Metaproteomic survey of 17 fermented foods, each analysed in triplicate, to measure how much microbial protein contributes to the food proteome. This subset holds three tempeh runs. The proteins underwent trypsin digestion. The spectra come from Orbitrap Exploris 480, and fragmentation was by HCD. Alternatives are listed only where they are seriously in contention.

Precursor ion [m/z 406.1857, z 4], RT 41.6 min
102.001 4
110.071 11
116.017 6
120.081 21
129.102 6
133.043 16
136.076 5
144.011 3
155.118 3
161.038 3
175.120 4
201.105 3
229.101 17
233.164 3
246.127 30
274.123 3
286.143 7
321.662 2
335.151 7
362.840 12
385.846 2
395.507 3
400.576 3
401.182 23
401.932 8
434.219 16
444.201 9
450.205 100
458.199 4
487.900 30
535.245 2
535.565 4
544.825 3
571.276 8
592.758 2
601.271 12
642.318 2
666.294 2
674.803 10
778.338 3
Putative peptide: C(+57.02)LFDRQC(+57.02)AHVC(+57.02)R [0.99]
Modified residues: carbamidomethylation on C1, carbamidomethylation on C7 and carbamidomethylation on C11
Elemental formula: C65H104N24O19S3
Monoisotopic mass: 1620.7072 Da
Share of listed intensity explained: 80%
Bond coverage: 9 of 11
Order not fixed by the main ion series: R5-C7
Fragment assignments: 175.120 y1 | 335.151 y2 | 434.219 y3 | 571.276 y4 | 286.143 y4(2+) | 642.318 y5 | 321.662 y5(2+) | 362.840 y8(3+) | 601.271 y9(2+) | 401.182 y9(3+) | 674.803 y10(2+) | 450.205 y10(3+) | 487.900 y11(3+) | 274.123 b2 | 535.245 y8-NH3(2+) | 592.758 y9-NH3(2+) | 666.294 y10-NH3(2+) | 133.043 a1 | 246.127 a2 | 401.932 prec-NH3(4+) | 110.071 imm H | 120.081 imm F